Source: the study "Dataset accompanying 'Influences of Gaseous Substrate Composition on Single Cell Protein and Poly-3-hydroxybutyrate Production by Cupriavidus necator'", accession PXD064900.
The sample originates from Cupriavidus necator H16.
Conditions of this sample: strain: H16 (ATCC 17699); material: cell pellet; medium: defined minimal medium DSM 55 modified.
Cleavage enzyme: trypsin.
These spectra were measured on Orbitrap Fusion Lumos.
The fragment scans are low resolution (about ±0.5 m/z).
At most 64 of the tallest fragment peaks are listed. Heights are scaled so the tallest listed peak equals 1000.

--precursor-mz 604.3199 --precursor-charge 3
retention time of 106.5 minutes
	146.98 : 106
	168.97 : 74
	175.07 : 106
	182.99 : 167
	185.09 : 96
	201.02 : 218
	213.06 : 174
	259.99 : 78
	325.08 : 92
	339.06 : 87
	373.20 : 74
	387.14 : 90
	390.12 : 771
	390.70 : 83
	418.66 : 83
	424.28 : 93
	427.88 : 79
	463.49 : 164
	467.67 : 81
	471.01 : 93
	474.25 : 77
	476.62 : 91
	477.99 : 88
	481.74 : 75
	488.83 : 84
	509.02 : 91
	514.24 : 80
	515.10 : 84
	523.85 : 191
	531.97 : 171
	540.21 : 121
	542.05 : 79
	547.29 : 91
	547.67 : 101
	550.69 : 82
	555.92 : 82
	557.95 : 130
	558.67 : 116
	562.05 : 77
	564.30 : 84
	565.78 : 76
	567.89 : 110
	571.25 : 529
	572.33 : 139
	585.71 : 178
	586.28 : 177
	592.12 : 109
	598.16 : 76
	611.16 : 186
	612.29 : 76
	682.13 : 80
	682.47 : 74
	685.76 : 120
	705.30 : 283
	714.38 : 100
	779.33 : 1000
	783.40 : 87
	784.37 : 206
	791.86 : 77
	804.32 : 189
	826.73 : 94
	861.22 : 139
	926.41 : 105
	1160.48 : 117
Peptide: DLPDPLGGPAVPAADLHR
Est. probability: 99%
Mods: none | Formula: C80H127N23O25 | Intensity explained: 36% | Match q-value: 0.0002 | Organism: Cupriavidus necator | Order not fixed by the main ion series: D1-L2, P3-D4, P5-L6, P9-A10, L16-H17
Fragment ions: 175.07 -> y1 | 201.02 -> a2 | 213.06 -> y3 2+ | 390.12 -> y7 2+ | 467.67 -> b10 2+ | 523.85 -> y10 2+ | 540.21 -> y4 | 611.16 -> y5 | 612.29 -> y5 M+1 | 682.47 -> y6 | 685.76 -> y14 2+ | 779.33 -> y7 | 791.86 -> y16 2+ | 1160.48 -> y12